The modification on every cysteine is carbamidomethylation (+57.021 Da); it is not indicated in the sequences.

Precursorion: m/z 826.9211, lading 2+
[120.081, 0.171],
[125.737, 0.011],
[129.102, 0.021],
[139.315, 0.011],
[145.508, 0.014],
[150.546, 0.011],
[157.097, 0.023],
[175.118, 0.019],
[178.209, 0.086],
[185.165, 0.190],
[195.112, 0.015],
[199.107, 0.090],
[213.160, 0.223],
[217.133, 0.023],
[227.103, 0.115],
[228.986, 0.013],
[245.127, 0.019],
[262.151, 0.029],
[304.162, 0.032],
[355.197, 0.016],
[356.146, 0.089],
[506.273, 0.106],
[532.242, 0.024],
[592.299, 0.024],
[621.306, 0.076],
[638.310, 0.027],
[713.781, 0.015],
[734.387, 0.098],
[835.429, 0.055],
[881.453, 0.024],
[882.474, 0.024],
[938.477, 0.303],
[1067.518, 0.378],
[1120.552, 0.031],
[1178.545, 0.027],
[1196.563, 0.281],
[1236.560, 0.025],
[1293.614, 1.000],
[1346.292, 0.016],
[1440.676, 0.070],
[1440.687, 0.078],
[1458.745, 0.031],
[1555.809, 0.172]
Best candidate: VLFPEEGFLDMISR (high)
PTMs: none
Precursor error: -0.2 ppm
Matched intensity: 81%
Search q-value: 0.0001
Source protein: Glycosylphosphatidylinositol anchor attachment 1 protein (LOC113493745, A0A7E5VH66)
Residues: 657-670
Organism: Trichoplusia ni
Neutral mass: 1651.828 Da
Order not fixed by the main ion series: V1-L2, M11-I12
Fragment matches:
ion	m/z
immonium F	120.081
y1	175.118
a2	185.165
int(PE-CO)	199.107
b2	213.160
int(PE)	227.103
y2-NH3	245.127
y2	262.151
int(PEE)	356.146
y4	506.273
y5	621.306
y11-H2O++	638.310
y6	734.387
y7	881.453
y8	938.477
y9	1067.518
y10-H2O	1178.545
y10	1196.563
y11	1293.614
y12	1440.687

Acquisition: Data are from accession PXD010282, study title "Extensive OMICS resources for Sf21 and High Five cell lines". Species in the dataset: Spodoptera frugiperda and Trichoplusia ni. The sample: strain: High Five; material: cells; extract: tryptic peptides, high pH reversed-phase prefractionated; method: MaxQuant Andromeda peak list, HCD FTMS. Digest: trypsin. Peaks come from MaxQuant's processed lists, in which most multiply charged fragments are given as 1+.